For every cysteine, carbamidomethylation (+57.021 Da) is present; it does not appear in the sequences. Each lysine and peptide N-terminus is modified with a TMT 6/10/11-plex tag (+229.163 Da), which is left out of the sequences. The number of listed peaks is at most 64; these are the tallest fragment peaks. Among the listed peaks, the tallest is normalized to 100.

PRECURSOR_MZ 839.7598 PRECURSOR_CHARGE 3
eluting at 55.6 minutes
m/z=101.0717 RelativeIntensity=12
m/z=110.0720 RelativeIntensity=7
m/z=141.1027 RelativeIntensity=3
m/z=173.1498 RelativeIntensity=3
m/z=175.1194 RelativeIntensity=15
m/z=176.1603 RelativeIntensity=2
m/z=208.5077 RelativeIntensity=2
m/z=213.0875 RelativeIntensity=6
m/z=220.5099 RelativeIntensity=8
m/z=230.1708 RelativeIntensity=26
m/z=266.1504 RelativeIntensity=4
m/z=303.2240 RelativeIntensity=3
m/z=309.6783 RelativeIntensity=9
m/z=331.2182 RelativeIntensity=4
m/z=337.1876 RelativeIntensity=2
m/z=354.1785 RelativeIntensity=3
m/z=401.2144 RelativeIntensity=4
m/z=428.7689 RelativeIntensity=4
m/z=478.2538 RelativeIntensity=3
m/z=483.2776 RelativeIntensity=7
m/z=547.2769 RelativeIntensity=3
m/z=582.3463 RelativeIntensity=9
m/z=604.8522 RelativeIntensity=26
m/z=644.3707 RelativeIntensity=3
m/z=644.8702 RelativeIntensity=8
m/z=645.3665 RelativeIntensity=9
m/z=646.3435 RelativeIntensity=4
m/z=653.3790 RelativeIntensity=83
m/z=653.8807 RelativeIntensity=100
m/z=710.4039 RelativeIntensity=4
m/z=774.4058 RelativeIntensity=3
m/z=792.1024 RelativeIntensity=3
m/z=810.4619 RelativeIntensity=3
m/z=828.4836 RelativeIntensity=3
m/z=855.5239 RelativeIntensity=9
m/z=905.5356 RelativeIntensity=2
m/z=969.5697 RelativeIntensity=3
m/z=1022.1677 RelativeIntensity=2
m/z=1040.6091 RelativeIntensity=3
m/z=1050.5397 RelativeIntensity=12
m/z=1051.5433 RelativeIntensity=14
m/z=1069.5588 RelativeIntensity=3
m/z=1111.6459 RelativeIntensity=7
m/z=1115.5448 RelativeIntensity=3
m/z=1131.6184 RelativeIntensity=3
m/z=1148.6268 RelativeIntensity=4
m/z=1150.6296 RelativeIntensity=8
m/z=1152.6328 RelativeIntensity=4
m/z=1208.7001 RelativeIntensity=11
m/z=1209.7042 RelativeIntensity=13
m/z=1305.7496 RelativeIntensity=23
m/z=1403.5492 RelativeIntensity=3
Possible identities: {"TM[Oxidation]S[Phospho]VQQPDPPAANPKPER": "99%"}
Modified residues: oxidation on M2 and phosphorylation on S3 | Share of listed intensity explained: 76% | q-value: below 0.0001 | From protein: Membrane-associated phosphatidylinositol transfer protein 3 (Pitpnm3, Q3UHE1) | Location: 926-943 | Order not fixed by the main ion series: S3-D8, P14-K15, P16-E17
Annotation: 101.0717 (Q immonium) | 175.1194 (y1+) | 213.0875 (internal-PD) | 230.1708 (intact tag) | 266.1504 (internal-PPA) | 303.2240 (a1+) | 331.2182 (b1+) | 337.1876 (internal-PPAA) | 354.1785 (internal-QQP) | 401.2144 (y3+) | 478.2538 (b2+) | 547.2769 (b3-H3PO4+) | 604.8522 (y9++) | 644.3707 (y10-H2O++) | 644.8702 (y10-NH3++) | 645.3665 (y10-NH3++ isotope) | 646.3435 (b4-H3PO4+) | 653.3790 (y10++) | 653.8807 (y10++ isotope) | 774.4058 (b5-H3PO4+) | 855.5239 (y5+) | 969.5697 (y6+) | 1040.6091 (y7+) | 1111.6459 (y8+) | 1208.7001 (y9+) | 1209.7042 (y9+ isotope) | 1305.7496 (y10+)

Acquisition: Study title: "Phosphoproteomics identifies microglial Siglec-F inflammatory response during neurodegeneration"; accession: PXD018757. The specimen is from Mus musculus. Experimental condition: method: TMT labelled, phosphopeptide enrichment, LC-MS/MS. The digestion used trypsin. The technique used to fragment the peptides was HCD.